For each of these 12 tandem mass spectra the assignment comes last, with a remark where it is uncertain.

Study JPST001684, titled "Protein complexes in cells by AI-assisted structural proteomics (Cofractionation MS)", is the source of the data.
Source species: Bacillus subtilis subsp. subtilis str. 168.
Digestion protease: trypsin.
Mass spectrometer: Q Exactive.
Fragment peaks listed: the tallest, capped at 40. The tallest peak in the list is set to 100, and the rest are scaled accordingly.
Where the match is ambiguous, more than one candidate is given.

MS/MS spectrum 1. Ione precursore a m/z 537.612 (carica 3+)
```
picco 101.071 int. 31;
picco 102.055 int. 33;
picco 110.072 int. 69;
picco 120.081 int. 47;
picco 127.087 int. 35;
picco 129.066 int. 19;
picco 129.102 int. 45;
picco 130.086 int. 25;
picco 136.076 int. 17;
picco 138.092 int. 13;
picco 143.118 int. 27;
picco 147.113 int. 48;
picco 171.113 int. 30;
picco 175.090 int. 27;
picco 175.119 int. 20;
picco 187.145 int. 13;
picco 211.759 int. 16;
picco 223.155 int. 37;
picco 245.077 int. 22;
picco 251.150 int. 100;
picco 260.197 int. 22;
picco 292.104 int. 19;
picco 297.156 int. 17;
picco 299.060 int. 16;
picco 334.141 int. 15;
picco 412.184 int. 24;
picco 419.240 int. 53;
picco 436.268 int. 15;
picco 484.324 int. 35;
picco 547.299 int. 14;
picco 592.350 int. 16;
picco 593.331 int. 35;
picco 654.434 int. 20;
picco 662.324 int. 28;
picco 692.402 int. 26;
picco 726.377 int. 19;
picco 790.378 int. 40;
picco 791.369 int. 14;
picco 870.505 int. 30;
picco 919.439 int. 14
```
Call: HLPAQDEQVFN(deam)AIK (0.95)
Intensity explained: 62%
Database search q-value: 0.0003
Residues the ladder does not order: H1-L2, P3-A4, F10-A12
Fragment annotation: 101.071 = imm Q, 102.055 = imm E, 110.072 = imm H, 120.081 = imm F, 129.102 = y1-H2O, 130.086 = y1-NH3, 147.113 = y1, 223.155 = a2, 245.077 = internal DE, 251.150 = b2, 260.197 = y2, 297.156 = internal PAQ, 334.141 = internal FN(deam)A, 412.184 = internal PAQD, 419.240 = b4, 547.299 = b5, 593.331 = y5, 662.324 = b6, 692.402 = y6, 791.369 = b7

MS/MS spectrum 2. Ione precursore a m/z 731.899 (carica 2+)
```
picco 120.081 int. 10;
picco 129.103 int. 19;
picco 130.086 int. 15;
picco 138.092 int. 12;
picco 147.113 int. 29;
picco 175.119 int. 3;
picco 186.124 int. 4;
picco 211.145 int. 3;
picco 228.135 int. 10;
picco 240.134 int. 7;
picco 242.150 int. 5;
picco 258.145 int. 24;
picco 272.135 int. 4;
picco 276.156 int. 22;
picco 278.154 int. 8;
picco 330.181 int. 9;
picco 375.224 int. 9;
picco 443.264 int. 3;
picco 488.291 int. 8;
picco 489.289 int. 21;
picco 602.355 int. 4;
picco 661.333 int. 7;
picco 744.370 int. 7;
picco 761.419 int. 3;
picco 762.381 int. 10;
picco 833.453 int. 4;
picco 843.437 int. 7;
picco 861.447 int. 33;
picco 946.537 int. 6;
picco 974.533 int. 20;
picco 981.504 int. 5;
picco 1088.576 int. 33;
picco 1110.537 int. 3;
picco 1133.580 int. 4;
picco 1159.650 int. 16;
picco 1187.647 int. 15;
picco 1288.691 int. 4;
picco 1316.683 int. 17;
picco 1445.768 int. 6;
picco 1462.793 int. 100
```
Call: RDLFETVLNVEK (0.99)
Intensity explained: 80%
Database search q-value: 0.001
Residues the ladder does not order: R1-D2, L3-E5
Fragment annotation: 120.081 = imm F, 129.103 = y1-H2O, 130.086 = y1-NH3, 147.113 = y1, 228.135 = internal LN, 258.145 = y2-H2O, 272.135 = b2, 276.156 = y2, 375.224 = y3, 602.355 = y5, 661.333 = b5, 744.370 = b6-H2O, 762.381 = b6, 833.453 = a7, 843.437 = b7-H2O, 861.447 = b7, 946.537 = a8, 974.533 = b8, 1088.576 = b9, 1159.650 = a10, 1187.647 = b10, 1288.691 = y11-H2O, 1316.683 = b11, 1462.793 = p

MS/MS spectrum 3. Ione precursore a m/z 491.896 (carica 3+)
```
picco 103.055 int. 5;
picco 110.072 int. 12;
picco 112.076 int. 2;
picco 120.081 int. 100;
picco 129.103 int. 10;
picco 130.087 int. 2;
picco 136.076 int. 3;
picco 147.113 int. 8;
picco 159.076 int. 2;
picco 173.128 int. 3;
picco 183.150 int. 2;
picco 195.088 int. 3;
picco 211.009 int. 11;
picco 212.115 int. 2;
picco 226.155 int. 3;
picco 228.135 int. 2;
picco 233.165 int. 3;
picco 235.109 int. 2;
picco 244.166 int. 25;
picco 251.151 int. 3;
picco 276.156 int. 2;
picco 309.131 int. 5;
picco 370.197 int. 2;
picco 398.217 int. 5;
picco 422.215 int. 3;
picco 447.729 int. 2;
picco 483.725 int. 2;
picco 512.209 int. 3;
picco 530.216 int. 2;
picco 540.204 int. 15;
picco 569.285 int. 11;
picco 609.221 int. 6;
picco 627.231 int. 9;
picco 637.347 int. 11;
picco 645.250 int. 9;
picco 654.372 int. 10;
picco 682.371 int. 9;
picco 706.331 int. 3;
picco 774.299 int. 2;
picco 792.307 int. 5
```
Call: FLHGNLFDFDPK with an aluminium ion in place of three protons (+23.958 Da) (unlocalised) (0.90)
Fragment annotation: 110.072 = imm H, 120.081 = imm F, 129.103 = y1-H2O, 130.087 = y1-NH3, 147.113 = y1, 195.088 = internal HG, 226.155 = y2-H2O, 228.135 = internal NL, 233.165 = a2, 244.166 = y2, 251.151 = internal LH, 309.131 = internal HGN, 398.217 = b3, 422.215 = internal LHGN, 512.209 = y4-H2O, 530.216 = y4, 569.285 = b5, 627.231 = y5-H2O, 645.250 = y5, 654.372 = a6, 682.371 = b6, 774.299 = y6-H2O, 792.307 = y6

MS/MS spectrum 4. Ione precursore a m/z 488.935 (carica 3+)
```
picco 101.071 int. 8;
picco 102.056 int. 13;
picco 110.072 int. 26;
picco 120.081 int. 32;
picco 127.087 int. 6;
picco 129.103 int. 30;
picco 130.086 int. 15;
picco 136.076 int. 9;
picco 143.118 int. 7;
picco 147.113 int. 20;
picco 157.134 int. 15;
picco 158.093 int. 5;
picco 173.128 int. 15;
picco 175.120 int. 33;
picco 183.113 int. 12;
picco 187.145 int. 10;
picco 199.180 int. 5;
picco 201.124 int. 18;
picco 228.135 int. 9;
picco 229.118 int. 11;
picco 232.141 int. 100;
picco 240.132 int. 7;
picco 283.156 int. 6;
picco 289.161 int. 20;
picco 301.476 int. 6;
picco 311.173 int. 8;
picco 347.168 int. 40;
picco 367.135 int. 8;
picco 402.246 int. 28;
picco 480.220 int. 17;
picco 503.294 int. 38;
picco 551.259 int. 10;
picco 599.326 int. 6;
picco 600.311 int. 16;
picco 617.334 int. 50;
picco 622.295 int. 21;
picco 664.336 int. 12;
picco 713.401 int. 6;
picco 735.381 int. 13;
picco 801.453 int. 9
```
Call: INHN(deam)IAALNTLNR (0.55) / IN(deam)HNIAALNTLNR (0.40)
Fragment annotation for the leading candidate: 110.072 = imm H, 158.093 = y1-NH3, 175.120 = y1, 228.135 = b2, 289.161 = y2, 367.135 = internal NHN(deam), 402.246 = y3, 480.220 = b4, 503.294 = y4, 599.326 = y5-H2O, 600.311 = y5-NH3, 617.334 = y5, 664.336 = b6, 713.401 = y6-NH3, 735.381 = b7, 801.453 = y7

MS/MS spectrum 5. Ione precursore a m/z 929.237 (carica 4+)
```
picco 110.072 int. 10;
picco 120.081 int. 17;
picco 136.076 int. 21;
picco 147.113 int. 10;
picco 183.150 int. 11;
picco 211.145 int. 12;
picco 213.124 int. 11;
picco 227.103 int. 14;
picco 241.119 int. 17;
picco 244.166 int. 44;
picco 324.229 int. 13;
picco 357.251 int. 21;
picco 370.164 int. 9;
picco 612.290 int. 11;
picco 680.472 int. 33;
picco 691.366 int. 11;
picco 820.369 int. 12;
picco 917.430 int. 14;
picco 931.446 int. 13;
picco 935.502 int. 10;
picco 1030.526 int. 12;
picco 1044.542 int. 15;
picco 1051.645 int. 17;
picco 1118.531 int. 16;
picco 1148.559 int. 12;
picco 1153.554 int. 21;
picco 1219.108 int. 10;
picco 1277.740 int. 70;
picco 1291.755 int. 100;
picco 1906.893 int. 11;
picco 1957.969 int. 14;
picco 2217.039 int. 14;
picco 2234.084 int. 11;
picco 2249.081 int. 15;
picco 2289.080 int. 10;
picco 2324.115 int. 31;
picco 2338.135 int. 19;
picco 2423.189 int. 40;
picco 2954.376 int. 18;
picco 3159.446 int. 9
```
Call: QRYWGEPIPVIHWE(me)DGTSTAVPEEELPLILPK (0.20) / QRYWGEPIPVIHWED(me)GTSTAVPEEELPLILPK (0.10)
Fragment annotation for the leading candidate: 110.072 = imm H, 136.076 = imm Y, 147.113 = y1, 183.150 = internal PI-CO, 211.145 = internal PI, 227.103 = internal EP, 244.166 = y2, 324.229 = internal LPL, 357.251 = y3, 680.472 = y6, 820.369 = b6, 917.430 = b7, 931.446 = b24^3, 1051.645 = y9, 1219.108 = b21^2, 1277.740 = y11, 2249.081 = b19-H2O, 2338.135 = b20

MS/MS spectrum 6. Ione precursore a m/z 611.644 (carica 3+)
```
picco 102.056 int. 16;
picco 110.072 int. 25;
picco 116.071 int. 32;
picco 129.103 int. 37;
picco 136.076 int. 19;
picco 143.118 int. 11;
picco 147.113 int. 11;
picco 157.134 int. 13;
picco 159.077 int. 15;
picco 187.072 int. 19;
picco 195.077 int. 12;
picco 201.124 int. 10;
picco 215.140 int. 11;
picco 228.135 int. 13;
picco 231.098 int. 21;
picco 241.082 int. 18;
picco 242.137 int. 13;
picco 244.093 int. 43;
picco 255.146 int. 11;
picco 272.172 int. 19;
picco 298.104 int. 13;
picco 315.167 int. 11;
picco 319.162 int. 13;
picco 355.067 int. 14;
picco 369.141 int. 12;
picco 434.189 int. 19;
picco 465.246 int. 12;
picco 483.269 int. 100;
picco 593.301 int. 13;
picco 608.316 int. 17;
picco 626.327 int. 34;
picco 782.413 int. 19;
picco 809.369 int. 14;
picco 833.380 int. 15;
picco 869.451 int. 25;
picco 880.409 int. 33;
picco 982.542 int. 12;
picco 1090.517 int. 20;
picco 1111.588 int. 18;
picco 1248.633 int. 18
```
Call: EEGAVVHELSGVE(me)PNPR (0.90)
Intensity explained: 62%
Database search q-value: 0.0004
Residues the ladder does not order: E1-V6, G11-V12, P14-N15, P16-R17
Fragment annotation: 102.056 = a1, 110.072 = imm H, 159.077 = internal EG-CO, 187.072 = internal EG, 201.124 = internal LS, 228.135 = internal GAV, 231.098 = a2, 241.082 = b2-H2O, 242.137 = y4^2, 255.146 = y2-NH3, 272.172 = y2, 298.104 = b3-H2O, 369.141 = b4-H2O, 465.246 = internal VVHE, 483.269 = y4, 608.316 = y5-H2O, 626.327 = y5, 782.413 = y7, 833.380 = b8-H2O, 869.451 = y8, 982.542 = y9, 1090.517 = b11-H2O, 1111.588 = y10, 1248.633 = y11

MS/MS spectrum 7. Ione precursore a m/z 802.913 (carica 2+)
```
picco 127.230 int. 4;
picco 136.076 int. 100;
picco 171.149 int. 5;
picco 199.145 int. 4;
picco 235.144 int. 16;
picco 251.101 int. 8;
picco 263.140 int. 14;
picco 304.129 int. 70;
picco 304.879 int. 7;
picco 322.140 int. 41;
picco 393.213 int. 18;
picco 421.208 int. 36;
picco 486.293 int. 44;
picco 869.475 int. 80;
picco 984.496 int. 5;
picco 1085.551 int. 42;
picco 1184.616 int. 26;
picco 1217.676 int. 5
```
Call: ASYVVTDPANTPLEK (0.90)
Intensity explained: 97%
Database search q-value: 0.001
Specificity: one end was not made by the enzyme
Residues the ladder does not order: A1-Y3, P8-T11, P12-K15
Fragment annotation: 136.076 = imm Y, 171.149 = internal VV-CO, 199.145 = internal VV, 235.144 = internal YV-CO, 251.101 = internal SY, 263.140 = internal YV, 304.129 = b3-H2O, 322.140 = b3, 393.213 = a4, 421.208 = b4, 486.293 = y4, 869.475 = y8, 984.496 = y9, 1085.551 = y10, 1184.616 = y11

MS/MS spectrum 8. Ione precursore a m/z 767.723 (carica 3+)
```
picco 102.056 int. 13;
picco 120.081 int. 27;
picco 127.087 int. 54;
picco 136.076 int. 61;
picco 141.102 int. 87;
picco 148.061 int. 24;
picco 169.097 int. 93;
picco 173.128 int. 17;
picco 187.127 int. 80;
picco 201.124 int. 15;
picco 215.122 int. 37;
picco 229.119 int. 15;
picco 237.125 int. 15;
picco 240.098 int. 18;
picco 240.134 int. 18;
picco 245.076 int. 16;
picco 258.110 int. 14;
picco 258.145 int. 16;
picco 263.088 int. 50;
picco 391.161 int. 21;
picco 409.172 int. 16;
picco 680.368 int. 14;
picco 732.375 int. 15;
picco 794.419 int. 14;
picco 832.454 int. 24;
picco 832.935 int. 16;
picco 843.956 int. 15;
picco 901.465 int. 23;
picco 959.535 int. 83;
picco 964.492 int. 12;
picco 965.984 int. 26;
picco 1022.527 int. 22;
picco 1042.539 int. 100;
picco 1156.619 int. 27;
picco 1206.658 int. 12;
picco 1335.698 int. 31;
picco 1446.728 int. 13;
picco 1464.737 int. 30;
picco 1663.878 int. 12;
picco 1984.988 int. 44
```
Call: no peptide assigned

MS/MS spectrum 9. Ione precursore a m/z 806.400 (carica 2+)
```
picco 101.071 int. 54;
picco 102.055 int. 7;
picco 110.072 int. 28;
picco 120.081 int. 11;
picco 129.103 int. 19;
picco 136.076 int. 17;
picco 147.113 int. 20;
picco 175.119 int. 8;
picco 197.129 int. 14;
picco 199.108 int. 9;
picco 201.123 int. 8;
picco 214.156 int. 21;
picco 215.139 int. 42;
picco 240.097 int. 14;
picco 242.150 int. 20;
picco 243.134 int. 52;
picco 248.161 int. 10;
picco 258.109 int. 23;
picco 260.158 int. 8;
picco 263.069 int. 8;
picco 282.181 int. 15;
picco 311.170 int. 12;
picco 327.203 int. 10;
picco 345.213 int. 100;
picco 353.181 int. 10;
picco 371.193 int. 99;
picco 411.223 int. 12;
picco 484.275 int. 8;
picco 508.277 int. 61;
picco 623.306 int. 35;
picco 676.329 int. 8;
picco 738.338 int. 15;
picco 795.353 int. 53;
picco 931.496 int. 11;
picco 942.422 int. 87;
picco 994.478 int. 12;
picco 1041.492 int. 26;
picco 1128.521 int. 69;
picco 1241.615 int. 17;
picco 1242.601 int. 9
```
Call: LEQLSVFGN(deam)DYPTK (0.99)
Intensity explained: 87%
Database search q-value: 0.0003
Residues the ladder does not order: L1-E2
Fragment annotation: 101.071 = imm Q, 102.055 = imm E, 120.081 = imm F, 129.103 = y1-H2O, 136.076 = imm Y, 147.113 = y1, 199.108 = internal PT, 201.123 = internal LS, 214.156 = internal QL-CO, 215.139 = a2, 240.097 = internal EQ-H2O, 242.150 = internal QL, 243.134 = b2, 248.161 = y2, 258.109 = internal EQ, 327.203 = y3-H2O, 345.213 = y3, 353.181 = b3-H2O, 371.193 = b3, 484.275 = b4, 508.277 = y4, 623.306 = y5, 676.329 = y12-H2O^2, 738.338 = y6, 795.353 = y7, 942.422 = y8, 1041.492 = y9, 1128.521 = y10, 1241.615 = y11

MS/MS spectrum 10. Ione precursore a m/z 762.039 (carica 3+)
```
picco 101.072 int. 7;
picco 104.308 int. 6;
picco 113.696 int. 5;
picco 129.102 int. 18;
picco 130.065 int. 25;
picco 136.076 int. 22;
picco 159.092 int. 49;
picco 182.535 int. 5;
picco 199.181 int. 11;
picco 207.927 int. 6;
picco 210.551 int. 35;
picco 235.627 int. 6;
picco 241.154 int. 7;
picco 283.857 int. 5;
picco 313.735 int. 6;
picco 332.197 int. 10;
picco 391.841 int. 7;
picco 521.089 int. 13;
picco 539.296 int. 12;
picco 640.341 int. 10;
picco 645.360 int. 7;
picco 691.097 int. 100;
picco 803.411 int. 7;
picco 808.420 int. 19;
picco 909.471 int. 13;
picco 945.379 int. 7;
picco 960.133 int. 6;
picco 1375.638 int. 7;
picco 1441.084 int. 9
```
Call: DRPAVTYNGQSWTYGE(me)LNAK (0.40)
Fragment annotation: 101.072 = imm Q, 129.102 = y1-H2O, 136.076 = imm Y, 159.092 = imm W, 332.197 = y3, 539.296 = b5, 640.341 = b6, 645.360 = y6, 803.411 = b7, 808.420 = y7, 909.471 = y8, 1375.638 = b12

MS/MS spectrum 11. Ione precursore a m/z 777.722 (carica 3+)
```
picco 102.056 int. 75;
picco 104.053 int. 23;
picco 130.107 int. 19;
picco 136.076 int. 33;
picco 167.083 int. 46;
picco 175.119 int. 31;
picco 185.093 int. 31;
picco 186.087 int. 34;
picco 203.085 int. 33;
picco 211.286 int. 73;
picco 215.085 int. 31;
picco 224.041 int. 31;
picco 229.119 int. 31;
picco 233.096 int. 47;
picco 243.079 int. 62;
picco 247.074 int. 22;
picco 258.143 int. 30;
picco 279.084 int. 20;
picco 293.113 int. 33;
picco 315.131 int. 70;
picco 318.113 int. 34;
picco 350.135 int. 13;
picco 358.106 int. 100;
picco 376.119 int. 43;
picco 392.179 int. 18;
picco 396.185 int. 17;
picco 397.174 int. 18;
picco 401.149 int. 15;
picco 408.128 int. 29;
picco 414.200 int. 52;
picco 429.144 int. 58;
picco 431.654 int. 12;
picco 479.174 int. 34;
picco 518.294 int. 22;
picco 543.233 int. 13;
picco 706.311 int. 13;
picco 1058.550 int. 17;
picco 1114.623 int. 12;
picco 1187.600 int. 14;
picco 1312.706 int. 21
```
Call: M(ox)KEPTLDEALEGQQQVTVE(me)R (0.35)
Fragment annotation: 102.056 = imm E, 104.053 = imm M, 175.119 = y1, 518.294 = y4, 1058.550 = y9, 1187.600 = y10

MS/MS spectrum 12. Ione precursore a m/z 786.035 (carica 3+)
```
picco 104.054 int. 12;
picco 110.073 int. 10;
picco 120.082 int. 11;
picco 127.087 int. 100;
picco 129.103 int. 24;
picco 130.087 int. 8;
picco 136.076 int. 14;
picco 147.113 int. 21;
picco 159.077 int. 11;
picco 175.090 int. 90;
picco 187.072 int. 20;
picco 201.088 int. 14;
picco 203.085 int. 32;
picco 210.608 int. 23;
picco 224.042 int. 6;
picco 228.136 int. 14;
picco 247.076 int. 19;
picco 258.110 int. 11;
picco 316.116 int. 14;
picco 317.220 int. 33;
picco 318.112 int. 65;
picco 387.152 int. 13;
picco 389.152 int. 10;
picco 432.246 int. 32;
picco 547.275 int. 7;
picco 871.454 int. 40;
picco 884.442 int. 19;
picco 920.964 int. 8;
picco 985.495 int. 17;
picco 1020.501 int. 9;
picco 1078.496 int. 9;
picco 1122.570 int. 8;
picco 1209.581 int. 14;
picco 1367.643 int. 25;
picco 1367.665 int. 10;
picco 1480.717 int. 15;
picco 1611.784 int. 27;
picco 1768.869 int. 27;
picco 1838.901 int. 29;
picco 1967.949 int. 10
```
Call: AMDAEAGVMISASHNPVQDN(deam)GIK (0.99)
Intensity explained: 72%
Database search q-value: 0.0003
Residues the ladder does not order: A1-M2, G7-V8, M9-I10, S11-A12, P16-Q18, G21-I22
Fragment annotation: 104.054 = imm M, 110.073 = imm H, 129.103 = y1-H2O, 130.087 = y1-NH3, 147.113 = y1, 159.077 = internal SA, 175.090 = a2, 187.072 = internal DA, 201.088 = internal AE, 203.085 = b2, 228.136 = internal VQ, 247.076 = internal MD, 258.110 = internal EAG, 316.116 = internal DAE, 317.220 = y3, 318.112 = b3, 387.152 = internal DAEA, 389.152 = b4, 432.246 = y4, 547.275 = y5, 871.454 = y8, 884.442 = y17^2, 985.495 = y9, 1122.570 = y10, 1209.581 = y11, 1367.665 = y13, 1611.784 = y15, 1838.901 = y18, 1967.949 = y19